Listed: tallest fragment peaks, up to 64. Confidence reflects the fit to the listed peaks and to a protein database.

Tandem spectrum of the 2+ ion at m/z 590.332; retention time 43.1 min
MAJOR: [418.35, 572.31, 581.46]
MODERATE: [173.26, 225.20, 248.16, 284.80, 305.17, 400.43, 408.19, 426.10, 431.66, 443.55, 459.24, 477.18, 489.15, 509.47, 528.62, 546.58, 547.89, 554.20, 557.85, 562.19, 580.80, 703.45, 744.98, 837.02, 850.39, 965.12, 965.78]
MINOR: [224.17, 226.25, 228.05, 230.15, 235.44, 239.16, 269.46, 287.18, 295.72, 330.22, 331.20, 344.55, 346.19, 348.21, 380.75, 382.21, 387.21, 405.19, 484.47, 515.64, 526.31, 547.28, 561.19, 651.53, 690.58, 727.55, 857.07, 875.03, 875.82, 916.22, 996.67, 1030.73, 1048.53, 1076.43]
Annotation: y2 +TK (248.16); y3 +G (305.17); y4 +L (418.35); y5 +A (489.15); y6 2+ +T (295.72); y7 +L (703.45); y8 +F (850.39); b3 +LTD (330.22); b4 +F (477.18); y2-H2O (230.15); y10-H2O (1048.53); b4-H2O (459.24); b5-H2O (572.31); precursor-H2O 2+ (581.46)
Assignment: LTDFLTALGTK (secure, 99%)
Theoretical neutral mass: 1178.6547 Da | Matched intensity: 40% | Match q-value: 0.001 | From protein: Flagellar hook-associated protein FlgL (CLNEO_25950, A0A136WCM0) | Species: Anaerotignum neopropionicum | Observed mass: 1178.649 Da | Order taken from the database: L1-D3, T10-K11

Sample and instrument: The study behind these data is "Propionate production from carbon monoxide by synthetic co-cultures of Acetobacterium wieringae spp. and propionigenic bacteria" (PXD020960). Species listed for the study: Acetobacterium wieringae and Anaerotignum neopropionicum DSM 3847. Conditions of this sample: strain: Acetobacterium wieringae strain JM + Anaerotignum neopropionicum DSM 3847; material: cell pellet; treatment: carbon monoxide with 20 mM acetate; medium: basal medium with 1 mM formate, 0.1 g/L yeast extract, 20 mM acetate, CO/N2/CO2 (50:30:20) headspace; time: day 15; extract: SDS lysate, in-gel trypsin digest; fraction: gel slice 3. Proteolysis: trypsin. Measured on LTQ Orbitrap (CID). Expect fragment mass errors of up to 0.5 m/z.